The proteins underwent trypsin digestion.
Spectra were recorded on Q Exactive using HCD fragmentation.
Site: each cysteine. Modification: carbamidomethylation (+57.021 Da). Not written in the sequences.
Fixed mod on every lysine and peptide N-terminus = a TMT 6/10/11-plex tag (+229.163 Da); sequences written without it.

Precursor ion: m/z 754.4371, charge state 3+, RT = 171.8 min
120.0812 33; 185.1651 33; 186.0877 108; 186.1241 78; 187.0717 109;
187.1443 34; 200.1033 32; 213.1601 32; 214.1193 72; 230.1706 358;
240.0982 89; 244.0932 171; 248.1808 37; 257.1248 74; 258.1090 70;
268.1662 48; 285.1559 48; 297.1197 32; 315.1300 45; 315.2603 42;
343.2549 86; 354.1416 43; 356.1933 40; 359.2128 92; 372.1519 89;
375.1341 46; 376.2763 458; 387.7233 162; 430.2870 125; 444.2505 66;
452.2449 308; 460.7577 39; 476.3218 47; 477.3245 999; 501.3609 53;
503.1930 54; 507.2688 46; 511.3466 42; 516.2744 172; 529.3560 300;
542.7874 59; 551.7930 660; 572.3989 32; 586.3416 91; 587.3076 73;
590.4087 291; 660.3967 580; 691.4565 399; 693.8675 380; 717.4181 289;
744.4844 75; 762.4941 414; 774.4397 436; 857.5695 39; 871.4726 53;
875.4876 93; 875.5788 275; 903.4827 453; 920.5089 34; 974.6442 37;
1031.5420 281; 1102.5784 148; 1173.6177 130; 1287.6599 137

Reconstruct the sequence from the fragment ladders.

Given a precursor m/z of 754.4371 and a charge of 3+, the neutral mass equals 2260.289 Da.

Start at 19.018 (water plus a proton) and follow the y series from the C-terminus:
y1 376.2763: +357.2585 = K(+229.16)
y2 477.3245: +101.0482 = T
y3 590.4087: +113.0842 = L/I
y4 691.4565: +101.0478 = T
y5 762.4941: +71.0376 = A
y6 875.5788: +113.0847 = L/I
y7 974.6442: +99.0654 = V
The last y ion falls 1286.65 short of MH+, which corresponds to an unread stretch

b series | from N-terminus | start H+ (1.007):
b1 343.2549: +342.2476 = L/I with the terminal +229.16
b2 430.2870: +87.0321 = S
b3 529.3560: +99.0690 = V
b4 660.3967: +131.0407 = M
b5 717.4181: +57.0214 = G
b6 774.4397: +57.0216 = G
b7 903.4827: +129.0430 = E
b8 1031.5420: +128.0593 = Q
b9 1102.5784: +71.0364 = A
b10 1173.6177: +71.0393 = A
b11 1287.6599: +114.0422 = N

The assignment is ISVMGGEQAANVLATITK, and calculation gives its mass as 2260.287 Da. Note that the steps do not separate L from I.

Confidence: firm
Ion assignments:
185.1651,int(VL-CO)
186.0877,int(AN)
186.1241,int(NV-CO)
187.0717,int(GE)
200.1033,int(QA)
213.1601,int(VL)
214.1193,int(NV)
230.1706,whole tag
240.0982,int(EQ-H2O)
244.0932,int(GGE)
257.1248,int(AAN)
258.1090,int(EQ)
285.1559,int(ANV)
297.1197,int(GEQ-H2O)
315.1300,int(GEQ)
315.2603,a1
343.2549,b1
356.1933,int(AANV)
372.1519,int(GGEQ)
375.1341,int(MGGE)
376.2763,y1
430.2870,b2
477.3245,y2
501.3609,a3
511.3466,b3-H2O
529.3560,b3
572.3989,y3-H2O
590.4087,y3
660.3967,b4
691.4565,y4
717.4181,b5
744.4844,y5-H2O
762.4941,y5
774.4397,b6
857.5695,y6-H2O
875.4876,a7
875.5788,y6
903.4827,b7
974.6442,y7
1031.5420,b8
1102.5784,b9
1173.6177,b10
1287.6599,b11